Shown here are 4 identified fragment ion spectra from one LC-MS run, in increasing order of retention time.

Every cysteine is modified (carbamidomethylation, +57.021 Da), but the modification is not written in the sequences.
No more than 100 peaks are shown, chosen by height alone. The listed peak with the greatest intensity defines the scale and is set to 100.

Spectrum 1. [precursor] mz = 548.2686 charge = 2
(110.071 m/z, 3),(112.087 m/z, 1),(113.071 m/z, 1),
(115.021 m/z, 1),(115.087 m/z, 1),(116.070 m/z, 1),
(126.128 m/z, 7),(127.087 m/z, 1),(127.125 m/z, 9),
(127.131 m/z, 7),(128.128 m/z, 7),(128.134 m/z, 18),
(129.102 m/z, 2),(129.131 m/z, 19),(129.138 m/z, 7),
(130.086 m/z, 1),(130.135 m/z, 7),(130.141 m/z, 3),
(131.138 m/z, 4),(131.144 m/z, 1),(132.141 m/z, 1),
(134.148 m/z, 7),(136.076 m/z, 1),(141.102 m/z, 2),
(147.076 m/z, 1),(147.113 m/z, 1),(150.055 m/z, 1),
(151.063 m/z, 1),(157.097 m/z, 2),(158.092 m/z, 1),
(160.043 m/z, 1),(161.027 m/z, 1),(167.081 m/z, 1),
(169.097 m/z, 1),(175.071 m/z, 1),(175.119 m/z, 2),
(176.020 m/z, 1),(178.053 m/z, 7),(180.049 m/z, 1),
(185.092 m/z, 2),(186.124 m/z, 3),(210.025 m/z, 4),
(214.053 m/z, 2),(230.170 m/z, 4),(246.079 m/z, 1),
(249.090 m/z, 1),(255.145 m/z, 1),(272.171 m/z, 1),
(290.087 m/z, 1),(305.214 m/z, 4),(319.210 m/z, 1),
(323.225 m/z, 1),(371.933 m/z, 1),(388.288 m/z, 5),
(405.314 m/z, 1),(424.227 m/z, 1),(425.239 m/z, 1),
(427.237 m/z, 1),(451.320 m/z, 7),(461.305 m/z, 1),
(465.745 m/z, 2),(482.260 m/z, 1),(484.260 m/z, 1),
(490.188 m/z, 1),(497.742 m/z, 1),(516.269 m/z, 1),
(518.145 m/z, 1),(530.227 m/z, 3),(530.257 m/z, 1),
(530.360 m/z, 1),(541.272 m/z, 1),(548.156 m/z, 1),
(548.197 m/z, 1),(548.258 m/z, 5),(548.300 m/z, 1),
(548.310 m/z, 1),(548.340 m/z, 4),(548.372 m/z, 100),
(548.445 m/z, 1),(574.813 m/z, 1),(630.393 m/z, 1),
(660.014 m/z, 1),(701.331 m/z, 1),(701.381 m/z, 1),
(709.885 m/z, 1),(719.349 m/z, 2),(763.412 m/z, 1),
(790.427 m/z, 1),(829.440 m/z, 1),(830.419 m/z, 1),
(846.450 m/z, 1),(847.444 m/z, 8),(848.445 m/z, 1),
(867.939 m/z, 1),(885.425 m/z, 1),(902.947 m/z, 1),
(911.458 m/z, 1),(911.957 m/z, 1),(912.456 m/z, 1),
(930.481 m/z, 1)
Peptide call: TM(ox)GCIRVDK (90%)
Mods: oxidation on M2; Calculated mass: 1094.5213 Da; Backbone bonds with an ion: 5 of 8
Ions assigned:
Imm-R-NH3: 112.087
y1-H2O: 129.102
y1-NH3: 130.086
y1: 147.113
b2-CH4SO: 185.092
b2: 249.090
y7 2+: 424.227
y8-CH4SO 2+: 465.745
y8 2+: 497.742
p-CH4SO 2+: 516.269
y5: 630.393
y6: 790.427
y7-H2O: 829.440
y7-NH3: 830.419
y7: 847.444
y7 M+1: 848.445
b8-CH4SO: 885.425
y8-CH4SO: 930.481

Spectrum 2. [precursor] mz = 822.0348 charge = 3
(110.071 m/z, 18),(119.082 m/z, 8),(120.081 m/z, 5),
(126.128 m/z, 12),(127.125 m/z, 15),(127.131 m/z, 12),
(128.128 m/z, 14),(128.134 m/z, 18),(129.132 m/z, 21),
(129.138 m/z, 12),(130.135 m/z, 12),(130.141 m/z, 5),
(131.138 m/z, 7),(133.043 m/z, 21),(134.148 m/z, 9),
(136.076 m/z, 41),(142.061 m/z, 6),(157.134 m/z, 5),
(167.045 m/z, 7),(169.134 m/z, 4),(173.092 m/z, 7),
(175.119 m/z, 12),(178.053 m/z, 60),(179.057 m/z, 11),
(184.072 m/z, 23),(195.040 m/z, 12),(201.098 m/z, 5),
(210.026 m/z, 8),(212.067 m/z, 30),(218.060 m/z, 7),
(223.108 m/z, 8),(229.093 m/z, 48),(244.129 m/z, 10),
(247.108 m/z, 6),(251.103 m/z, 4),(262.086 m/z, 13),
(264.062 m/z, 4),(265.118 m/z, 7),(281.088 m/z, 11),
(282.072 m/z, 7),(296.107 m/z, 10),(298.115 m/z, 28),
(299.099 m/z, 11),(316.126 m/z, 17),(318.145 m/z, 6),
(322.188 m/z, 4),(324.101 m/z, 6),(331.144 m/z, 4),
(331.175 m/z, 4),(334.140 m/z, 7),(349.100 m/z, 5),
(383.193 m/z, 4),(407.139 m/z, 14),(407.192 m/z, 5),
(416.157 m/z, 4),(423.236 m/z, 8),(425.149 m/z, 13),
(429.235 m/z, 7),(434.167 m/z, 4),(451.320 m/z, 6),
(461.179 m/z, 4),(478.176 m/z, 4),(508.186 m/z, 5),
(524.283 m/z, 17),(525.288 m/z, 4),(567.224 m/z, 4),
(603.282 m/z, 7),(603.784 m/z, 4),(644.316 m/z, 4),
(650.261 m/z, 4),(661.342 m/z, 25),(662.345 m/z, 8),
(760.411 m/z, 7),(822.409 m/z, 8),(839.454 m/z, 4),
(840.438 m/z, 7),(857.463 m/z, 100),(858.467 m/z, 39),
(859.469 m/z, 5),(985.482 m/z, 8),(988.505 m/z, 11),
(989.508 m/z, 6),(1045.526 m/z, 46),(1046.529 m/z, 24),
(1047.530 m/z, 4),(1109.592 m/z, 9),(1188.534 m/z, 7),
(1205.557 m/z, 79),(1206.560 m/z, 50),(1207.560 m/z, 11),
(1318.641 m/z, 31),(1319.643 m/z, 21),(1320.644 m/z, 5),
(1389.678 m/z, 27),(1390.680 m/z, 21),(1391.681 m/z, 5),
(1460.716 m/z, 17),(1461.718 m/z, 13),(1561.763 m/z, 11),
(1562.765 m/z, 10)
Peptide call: NNSYTCYTAAICGMPVHTTFR (99%)
Mods: only the fixed ones; Calculated mass: 2463.0770 Da; Backbone bonds with an ion: 16 of 20
Ions assigned:
Imm-H: 110.071
Imm-F: 120.081
Imm-C(cam): 133.043
Imm-Y: 136.076
int. TA: 173.092
y1: 175.119
a2: 201.098
b2-NH3: 212.067
int. CG: 218.060
int. SY-CO: 223.108
b2: 229.093
int. TAA: 244.129
int. YT-H2O: 247.108
int. SY: 251.103
int. TC: 262.086
int. YT: 265.118
int. CY-CO: 296.107
b3-H2O: 298.115
b3-NH3: 299.099
b3: 316.126
y2: 322.188
int. CY: 324.101
int. ICG: 331.144
y5 2+: 331.175
int. CGM: 349.100
int. YTC-H2O: 407.139
int. YTAA: 407.192
y3: 423.236
int. YTC: 425.149
y7 2+: 429.235
b4-H2O: 461.179
y4: 524.283
y4 M+1: 525.288
y10 2+: 603.282
y10 2+ M+1: 603.784
y5-NH3: 644.316
y5: 661.342
y5 M+1: 662.345
y6: 760.411
y7-H2O: 839.454
y7-NH3: 840.438
y7: 857.463
y7 M+1: 858.467
y7 M+2: 859.469
y8: 988.505
y8 M+1: 989.508
y9: 1045.526
y9 M+1: 1046.529
y9 M+2: 1047.530
y10-NH3: 1188.534
y10: 1205.557
y10 M+1: 1206.560
y10 M+2: 1207.560
y11: 1318.641
y11 M+1: 1319.643
y11 M+2: 1320.644
y12: 1389.678
y12 M+1: 1390.680
y12 M+2: 1391.681
y13: 1460.716
y13 M+1: 1461.718
y14: 1561.763
y14 M+1: 1562.765

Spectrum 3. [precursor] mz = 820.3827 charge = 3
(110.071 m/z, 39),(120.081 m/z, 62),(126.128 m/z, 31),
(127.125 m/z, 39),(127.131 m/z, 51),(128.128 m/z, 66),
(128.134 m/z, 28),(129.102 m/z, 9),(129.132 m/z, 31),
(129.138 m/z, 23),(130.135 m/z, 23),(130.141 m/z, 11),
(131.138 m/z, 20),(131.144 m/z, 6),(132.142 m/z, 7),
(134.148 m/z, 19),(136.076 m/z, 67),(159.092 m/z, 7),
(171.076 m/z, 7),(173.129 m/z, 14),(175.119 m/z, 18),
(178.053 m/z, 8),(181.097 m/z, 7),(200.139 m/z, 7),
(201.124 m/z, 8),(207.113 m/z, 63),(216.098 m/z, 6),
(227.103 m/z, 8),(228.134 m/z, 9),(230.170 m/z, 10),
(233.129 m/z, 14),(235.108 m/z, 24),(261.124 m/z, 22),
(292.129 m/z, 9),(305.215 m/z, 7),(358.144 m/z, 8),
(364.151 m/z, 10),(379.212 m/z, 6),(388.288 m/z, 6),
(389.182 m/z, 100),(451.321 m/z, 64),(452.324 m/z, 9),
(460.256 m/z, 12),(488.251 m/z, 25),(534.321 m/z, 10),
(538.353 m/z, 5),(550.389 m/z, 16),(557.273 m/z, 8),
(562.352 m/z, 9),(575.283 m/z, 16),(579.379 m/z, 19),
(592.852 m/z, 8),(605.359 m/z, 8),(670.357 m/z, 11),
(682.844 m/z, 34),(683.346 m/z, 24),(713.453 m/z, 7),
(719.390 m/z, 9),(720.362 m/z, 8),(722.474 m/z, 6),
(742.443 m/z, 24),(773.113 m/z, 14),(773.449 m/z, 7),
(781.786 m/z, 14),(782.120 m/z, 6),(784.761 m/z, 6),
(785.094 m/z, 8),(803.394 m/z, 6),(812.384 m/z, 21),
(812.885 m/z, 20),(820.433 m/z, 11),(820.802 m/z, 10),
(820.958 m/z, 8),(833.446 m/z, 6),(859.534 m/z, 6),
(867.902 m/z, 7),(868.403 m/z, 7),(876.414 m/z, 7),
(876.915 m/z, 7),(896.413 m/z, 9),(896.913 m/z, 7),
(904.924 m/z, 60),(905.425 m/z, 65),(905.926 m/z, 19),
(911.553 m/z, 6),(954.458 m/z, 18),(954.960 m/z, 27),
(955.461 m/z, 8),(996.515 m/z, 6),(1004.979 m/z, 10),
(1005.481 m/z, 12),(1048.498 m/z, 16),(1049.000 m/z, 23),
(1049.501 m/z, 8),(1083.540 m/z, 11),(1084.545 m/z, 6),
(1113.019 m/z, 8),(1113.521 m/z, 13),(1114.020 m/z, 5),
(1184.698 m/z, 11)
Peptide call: SFESTVGQGSDTYSYIFRVCR (99%)
Mods: only the fixed ones; Calculated mass: 2458.1223 Da; Backbone bonds with an ion: 9 of 20
Ions assigned:
Imm-F: 120.081
Imm-Y: 136.076
y1: 175.119
a2: 207.113
b2: 235.108
b3: 364.151
y10 2+: 682.844
y10 2+ M+1: 683.346
y5-NH3: 720.362
y13 2+: 812.384
y13 2+ M+1: 812.885
y6-NH3: 833.446
y14-NH3 2+: 867.902
y14-NH3 2+ M+1: 868.403
y14 2+: 876.414
y14 2+ M+1: 876.915
y15-NH3 2+: 896.413
y15-NH3 2+ M+1: 896.913
y15 2+: 904.924
y15 2+ M+1: 905.425
y15 2+ M+2: 905.926
y16 2+: 954.458
y16 2+ M+1: 954.960
y16 2+ M+2: 955.461
y7-NH3: 996.515
y17 2+: 1004.979
y17 2+ M+1: 1005.481
y18 2+: 1048.498
y18 2+ M+1: 1049.000
y18 2+ M+2: 1049.501
y8-NH3: 1083.540
y8-NH3 M+1: 1084.545
y19 2+: 1113.019
y19 2+ M+1: 1113.521
y19 2+ M+2: 1114.020

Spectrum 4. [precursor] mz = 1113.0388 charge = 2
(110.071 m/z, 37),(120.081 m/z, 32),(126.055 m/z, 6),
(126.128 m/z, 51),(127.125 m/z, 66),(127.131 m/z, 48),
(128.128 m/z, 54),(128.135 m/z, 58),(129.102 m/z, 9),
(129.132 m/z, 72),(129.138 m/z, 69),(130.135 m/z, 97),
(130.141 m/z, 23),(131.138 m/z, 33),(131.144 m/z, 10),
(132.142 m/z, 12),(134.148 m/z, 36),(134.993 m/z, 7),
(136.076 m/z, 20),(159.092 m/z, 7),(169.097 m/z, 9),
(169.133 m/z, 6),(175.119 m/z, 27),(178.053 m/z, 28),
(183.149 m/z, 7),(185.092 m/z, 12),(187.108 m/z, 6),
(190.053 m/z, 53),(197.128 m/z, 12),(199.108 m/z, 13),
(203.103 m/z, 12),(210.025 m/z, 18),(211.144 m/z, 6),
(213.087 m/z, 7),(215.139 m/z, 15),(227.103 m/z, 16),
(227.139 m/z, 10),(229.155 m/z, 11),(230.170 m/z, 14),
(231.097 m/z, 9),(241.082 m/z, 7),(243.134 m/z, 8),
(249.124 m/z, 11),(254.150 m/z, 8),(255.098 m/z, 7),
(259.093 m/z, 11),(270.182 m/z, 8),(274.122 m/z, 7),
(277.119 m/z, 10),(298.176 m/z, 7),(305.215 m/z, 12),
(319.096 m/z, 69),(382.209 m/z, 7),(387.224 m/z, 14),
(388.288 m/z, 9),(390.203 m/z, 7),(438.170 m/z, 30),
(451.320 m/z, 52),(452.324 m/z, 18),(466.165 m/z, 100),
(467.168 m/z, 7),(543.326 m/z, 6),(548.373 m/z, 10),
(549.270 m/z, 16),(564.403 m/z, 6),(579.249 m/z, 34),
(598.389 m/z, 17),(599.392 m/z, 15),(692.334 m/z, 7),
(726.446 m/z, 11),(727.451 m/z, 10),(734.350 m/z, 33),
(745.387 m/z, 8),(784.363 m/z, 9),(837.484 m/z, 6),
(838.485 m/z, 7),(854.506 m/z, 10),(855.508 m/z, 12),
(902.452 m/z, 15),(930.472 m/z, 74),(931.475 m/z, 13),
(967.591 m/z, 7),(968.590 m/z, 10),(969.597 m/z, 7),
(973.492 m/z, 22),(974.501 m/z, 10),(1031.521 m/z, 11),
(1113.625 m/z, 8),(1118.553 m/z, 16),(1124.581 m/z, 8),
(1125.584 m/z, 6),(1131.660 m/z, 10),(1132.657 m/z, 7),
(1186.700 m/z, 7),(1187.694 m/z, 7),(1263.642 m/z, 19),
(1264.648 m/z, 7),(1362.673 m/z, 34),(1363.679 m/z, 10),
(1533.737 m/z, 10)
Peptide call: (ac)-M(ox)EFLLGNPFSTPVGQCLEK (99%)
Mods: acetylation on the N-terminus and oxidation on M1; Calculated mass: 2224.0544 Da; Backbone bonds with an ion: 11 of 18
Ions assigned:
Imm-F: 120.081
y1-H2O: 129.102
b1: 190.053
int. PVG: 254.150
b2-CH4SO: 255.098
int. TPV: 298.176
b2: 319.096
int. LGNP: 382.209
int. EFL: 390.203
a3: 438.170
b3: 466.165
b3 M+1: 467.168
y4: 549.270
b4: 579.249
b5: 692.334
y6: 734.350
y8: 930.472
y8 M+1: 931.475
y9: 1031.521
y10: 1118.553
y12: 1362.673
y12 M+1: 1363.679
y14: 1533.737

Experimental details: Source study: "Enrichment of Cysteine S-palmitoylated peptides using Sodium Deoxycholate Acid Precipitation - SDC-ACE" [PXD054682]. Organisms in this study: Acyrthosiphon pisum and Mus musculus. Carbonate membrane enrichment, NEM blocking of free cysteines, Lys-C/trypsin digestion, TMTpro labelling, SDC acid precipitation, DTT de-palmitoylation and iodoacetamide alkylation, high-pH RP fractionation into 20 fractions; nanoLC C18, Orbitrap Exploris 480, HCD. Experimental condition: material: tissue membrane protein fraction (pooled TMT mix of six tissues); tmt channels: kidney, heart, brain, liver, brown adipose tissue, white adipose tissue (2 replicates each), tissue mixture; extract: SDC-ACE enriched de-palmitoylated peptides; method: TMTpro labelling, high pH RP fractionation, Orbitrap Exploris 480, HCD; fraction: high pH fraction 03. Proteins were subjected to digestion with trypsin. Acquired with HCD fragmentation.